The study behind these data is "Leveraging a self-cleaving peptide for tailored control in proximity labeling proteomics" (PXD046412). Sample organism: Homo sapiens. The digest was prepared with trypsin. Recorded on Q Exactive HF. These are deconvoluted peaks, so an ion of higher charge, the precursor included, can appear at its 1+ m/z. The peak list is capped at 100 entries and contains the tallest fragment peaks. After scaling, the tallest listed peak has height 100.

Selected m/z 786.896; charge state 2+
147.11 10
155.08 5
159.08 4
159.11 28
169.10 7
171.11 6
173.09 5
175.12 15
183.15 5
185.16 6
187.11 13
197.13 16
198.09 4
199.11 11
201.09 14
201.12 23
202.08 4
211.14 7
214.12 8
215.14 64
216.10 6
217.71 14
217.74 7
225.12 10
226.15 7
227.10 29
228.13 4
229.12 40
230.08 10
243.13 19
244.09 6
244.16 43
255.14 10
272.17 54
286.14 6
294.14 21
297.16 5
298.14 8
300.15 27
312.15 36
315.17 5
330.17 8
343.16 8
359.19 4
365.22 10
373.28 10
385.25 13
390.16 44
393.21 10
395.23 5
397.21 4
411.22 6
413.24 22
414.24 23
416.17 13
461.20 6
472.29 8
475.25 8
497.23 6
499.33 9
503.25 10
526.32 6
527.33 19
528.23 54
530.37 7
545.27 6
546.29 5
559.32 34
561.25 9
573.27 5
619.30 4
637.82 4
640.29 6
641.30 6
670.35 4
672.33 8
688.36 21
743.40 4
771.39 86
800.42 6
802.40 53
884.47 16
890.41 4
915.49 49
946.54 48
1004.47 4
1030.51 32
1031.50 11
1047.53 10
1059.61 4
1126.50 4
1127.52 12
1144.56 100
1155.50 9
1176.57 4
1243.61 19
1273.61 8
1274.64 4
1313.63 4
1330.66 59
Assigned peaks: 1144.56 [y10], 771.39 [b7], 215.14 [a2], 1330.66 [y12], 272.17 [y2], 802.40 [y7], 915.49 [y8], 229.12 [internal DL], 312.15 [b3-H2O], 559.32 [y5], 1030.51 [y9], 159.11 [internal SV-CO], 201.12 [internal IS], 688.36 [y6], 243.13 [b2], 175.12 [y1], 187.11 [internal SV], 416.17 [internal SVND], 255.14 [y2-NH3], 225.12 [b2-H2O], 230.08 [internal ND], 343.16 [internal NDL], 472.29 [y4], 214.12 [internal VN], 330.17 [b3], 169.10 [internal SV-H2O], 211.14 [internal IP], 640.29 [b6-H2O], 216.10 [internal NE-CO], 244.09 [internal NE], 411.22 [b4-H2O], 183.15 [internal IP-CO], 670.35 [y6-H2O], 202.08 [internal ND-CO], 228.13 [internal LN], 1313.63 [y12-NH3]
First choice: EISVNDLNESSIPR
P(correct): 0.99
Competing matches: none found
PTMs: none | Elemental formula: C65H109N19O26 | Monoisotopic mass: 1571.7791 Da | Share of listed intensity explained: 54% | Cleavages seen: 11 of 13 | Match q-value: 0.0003 | Species: Homo sapiens | Precursor neutral mass: 1571.777 Da | Residues the ladder does not order: E1-I2, S11-I12